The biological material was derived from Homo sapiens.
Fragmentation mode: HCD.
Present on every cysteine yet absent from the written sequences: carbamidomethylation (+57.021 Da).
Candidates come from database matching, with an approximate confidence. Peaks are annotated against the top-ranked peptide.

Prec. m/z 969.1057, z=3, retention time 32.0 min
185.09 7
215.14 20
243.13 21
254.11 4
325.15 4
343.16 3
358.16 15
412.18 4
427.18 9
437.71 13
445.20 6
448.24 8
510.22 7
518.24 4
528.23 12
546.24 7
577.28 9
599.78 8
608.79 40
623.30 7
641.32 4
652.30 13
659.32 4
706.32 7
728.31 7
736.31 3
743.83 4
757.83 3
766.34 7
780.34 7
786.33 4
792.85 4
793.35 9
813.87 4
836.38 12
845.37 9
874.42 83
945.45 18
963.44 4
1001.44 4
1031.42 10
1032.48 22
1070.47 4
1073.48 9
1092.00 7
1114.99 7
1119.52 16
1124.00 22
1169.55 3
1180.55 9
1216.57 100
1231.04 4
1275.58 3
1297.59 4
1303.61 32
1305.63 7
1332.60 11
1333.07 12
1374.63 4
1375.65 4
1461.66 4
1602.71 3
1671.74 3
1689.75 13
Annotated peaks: {"1216.57": "y12", "874.42": "y8", "608.79": "y12(2+)", "1303.61": "y13", "1124.00": "y22(2+)", "1032.48": "y10", "243.13": "b2", "215.14": "a2", "945.45": "y9", "1119.52": "y11", "358.16": "b3", "437.71": "y8(2+)", "1689.75": "b16", "652.30": "y13(2+)", "836.38": "b16-18(2+)", "528.23": "b5-18", "1073.48": "y21(2+)", "793.35": "b15-17(2+)", "1180.55": "y23(2+)", "577.28": "y5", "427.18": "b4-18", "845.37": "b16(2+)", "599.78": "y12-18(2+)", "448.24": "y4", "546.24": "b5", "766.34": "b14(2+)", "185.09": "internal-SP", "1114.99": "y22-18(2+)", "706.32": "y6", "1092.00": "b22-17(2+)", "445.20": "b4", "518.24": "a5", "792.85": "b15-18(2+)", "659.32": "b6", "963.44": "precursor-17(3+)", "1297.59": "b12", "641.32": "b6-18", "1461.66": "y15", "1001.44": "y19(2+)", "1374.63": "y14", "1671.74": "b16-18", "1602.71": "b15", "757.83": "b14-17(2+)", "343.16": "internal-SASP", "1169.55": "b11"}
Best candidate: LEDSTITGSHQQM[Oxidation]SASPSSAPAEEATEK - secure
Mods: oxidation on M13 | Monoisotopic mass: 2904.2931 Da | Precursor mass error: +0.7 ppm | Bond coverage: 20 of 27 | Observed mass: 2904.295 Da | Residues whose order the peaks leave open: L1-E2, G8-S9, H10-Q11, P21-A22, A25-K28